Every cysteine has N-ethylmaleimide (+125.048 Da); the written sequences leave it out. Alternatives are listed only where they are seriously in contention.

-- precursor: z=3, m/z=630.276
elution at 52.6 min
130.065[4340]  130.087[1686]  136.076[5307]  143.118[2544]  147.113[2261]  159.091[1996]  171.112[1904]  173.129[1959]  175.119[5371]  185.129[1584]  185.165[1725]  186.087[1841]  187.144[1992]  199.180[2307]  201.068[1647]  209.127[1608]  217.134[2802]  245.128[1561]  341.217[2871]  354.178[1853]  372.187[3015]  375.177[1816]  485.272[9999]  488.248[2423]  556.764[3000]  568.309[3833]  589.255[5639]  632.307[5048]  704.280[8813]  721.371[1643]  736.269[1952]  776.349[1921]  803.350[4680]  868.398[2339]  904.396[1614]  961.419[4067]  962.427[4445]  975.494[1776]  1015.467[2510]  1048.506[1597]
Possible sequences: no peptide assigned

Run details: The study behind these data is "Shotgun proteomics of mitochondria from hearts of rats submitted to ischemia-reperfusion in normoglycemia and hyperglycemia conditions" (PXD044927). The specimen is from Rattus norvegicus. Experimental condition: material: cardiac mitochondria; treatment: ex vivo ischemia-reperfusion; medium: hyperglycemic Krebs-Henseleit buffer. Digestion enzyme: trypsin. These spectra were measured on Q Exactive HF.